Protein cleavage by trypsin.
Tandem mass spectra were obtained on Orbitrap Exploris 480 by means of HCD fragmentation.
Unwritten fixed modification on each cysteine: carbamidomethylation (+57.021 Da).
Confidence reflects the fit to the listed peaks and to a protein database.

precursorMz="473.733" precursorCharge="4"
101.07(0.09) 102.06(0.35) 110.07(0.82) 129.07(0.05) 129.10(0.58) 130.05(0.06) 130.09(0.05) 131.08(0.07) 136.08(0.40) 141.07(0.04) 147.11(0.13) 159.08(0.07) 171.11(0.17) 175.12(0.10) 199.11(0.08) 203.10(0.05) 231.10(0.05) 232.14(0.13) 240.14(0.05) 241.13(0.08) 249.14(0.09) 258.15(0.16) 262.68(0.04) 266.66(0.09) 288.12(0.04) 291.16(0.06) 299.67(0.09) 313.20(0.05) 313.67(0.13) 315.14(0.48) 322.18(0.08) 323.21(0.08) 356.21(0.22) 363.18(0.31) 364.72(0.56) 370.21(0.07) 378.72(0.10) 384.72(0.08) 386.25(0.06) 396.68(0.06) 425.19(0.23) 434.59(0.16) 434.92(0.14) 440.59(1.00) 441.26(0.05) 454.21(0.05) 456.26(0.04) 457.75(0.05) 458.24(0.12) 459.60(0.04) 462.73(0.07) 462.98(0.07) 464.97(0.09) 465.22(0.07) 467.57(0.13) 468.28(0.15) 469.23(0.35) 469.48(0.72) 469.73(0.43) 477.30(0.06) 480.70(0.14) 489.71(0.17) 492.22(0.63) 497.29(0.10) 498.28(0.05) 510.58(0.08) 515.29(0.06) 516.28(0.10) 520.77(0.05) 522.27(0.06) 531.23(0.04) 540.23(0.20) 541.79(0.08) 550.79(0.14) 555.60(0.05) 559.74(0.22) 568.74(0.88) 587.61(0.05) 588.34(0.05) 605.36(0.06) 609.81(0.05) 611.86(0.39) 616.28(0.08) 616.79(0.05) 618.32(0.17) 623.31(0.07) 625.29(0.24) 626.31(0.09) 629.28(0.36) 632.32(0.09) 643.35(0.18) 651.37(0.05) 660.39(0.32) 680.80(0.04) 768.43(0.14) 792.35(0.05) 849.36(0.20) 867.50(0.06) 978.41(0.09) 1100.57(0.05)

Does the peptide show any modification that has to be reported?
None.

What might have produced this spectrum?
TRKEQLGTEGYHEMGR
Posterior probability: 99%

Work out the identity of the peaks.
mz,ion
101.07,Q immonium
102.06,E immonium
110.07,H immonium
131.08,internal GT-CO
136.08,Y immonium
141.07,internal GT-H2O
159.08,internal GT
171.11,internal LG
175.12,y1
203.10,internal TE-CO
231.10,internal TE
232.14,y2
241.13,b2-NH3
249.14,b4-H2O++
258.15,b2
288.12,internal GTE
313.67,b5-NH3++
315.14,y5++
322.18,b5++
363.18,y3
370.21,b6-NH3++
378.72,b6++
386.25,b3
396.68,y6++
425.19,y7++
457.75,b8++
467.57,b12+++
469.23,p-H2O++++
469.48,p-NH3++++
469.73,p-NH3++++ iso1
480.70,y8-H2O++
489.71,y8++
492.22,y4
497.29,b4-H2O
510.58,b13+++
515.29,b4
522.27,b9++
531.23,y9-H2O++
540.23,y9++
541.79,b10-H2O++
550.79,b10++
559.74,y10-H2O++
568.74,y10++
616.28,y11-H2O++
623.31,b11-H2O++
625.29,y11++
629.28,y5
632.32,b11++
643.35,b5
680.80,y12-NH3++
792.35,y6
849.36,y7
978.41,y8
1100.57,b10

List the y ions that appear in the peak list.
y1, y2, y3, y4, y5, y6, y7, y8, y9, y10 and y11.

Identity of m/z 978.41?
m/z 978.41 = y8; the last 8 residues (EGYHEMGR), charge 1+.